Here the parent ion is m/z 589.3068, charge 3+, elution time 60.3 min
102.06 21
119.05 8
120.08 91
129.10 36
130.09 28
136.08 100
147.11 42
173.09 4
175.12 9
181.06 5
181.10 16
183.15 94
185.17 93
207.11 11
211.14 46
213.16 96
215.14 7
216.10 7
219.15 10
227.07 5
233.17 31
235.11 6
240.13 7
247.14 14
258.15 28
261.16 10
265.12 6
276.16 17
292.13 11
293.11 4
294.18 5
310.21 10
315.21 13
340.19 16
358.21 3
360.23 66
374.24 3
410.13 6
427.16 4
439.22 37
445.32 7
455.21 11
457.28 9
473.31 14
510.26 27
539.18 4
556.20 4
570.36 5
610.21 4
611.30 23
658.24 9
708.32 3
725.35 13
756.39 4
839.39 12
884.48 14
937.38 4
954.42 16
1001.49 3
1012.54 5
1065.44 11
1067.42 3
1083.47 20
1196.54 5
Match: IVFLPIEDNNTAYEK, probability 0.99
PTMs: none
Formula: C81H124N18O26
Theoretical neutral mass: 1764.8934 Da
Precursor mass error: +2.9 ppm
Backbone bonds with an ion: 13 of 14
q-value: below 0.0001
Residues whose order the peaks leave open: I1-V2
Matched peaks: 102.06 imm. E; 120.08 imm. F; 129.10 y1-H2O; 130.09 y1-NH3; 136.08 imm. Y; 147.11 y1; 173.09 internal-TA; 183.15 internal-LP-CO; 185.17 a2; 207.11 internal-AY-CO; 211.14 internal-LP; 213.16 b2; 216.10 internal-NT; 219.15 internal-VF-CO; 233.17 internal-FL-CO; 235.11 internal-AY; 247.14 internal-VF; 258.15 y2-H2O; 261.16 internal-FL; 265.12 internal-YE-CO; 276.16 y2; 293.11 internal-YE; 340.19 internal-PIE; 358.21 internal-FLP; 360.23 b3; 439.22 y3; 445.32 a4; 455.21 internal-PIED; 457.28 internal-VFLP; 473.31 b4; 510.26 y4; 570.36 b5; 611.30 y5; 708.32 y6-NH3; 725.35 y6; 839.39 y7; 937.38 y8-NH3; 954.42 y8; 1065.44 y9-H2O; 1083.47 y9; 1196.54 y10

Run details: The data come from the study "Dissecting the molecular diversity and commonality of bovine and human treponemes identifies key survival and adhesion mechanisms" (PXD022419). Sample details: material: cell pellet. The protein sample was treated with trypsin for digestion. Instrument: Q Exactive.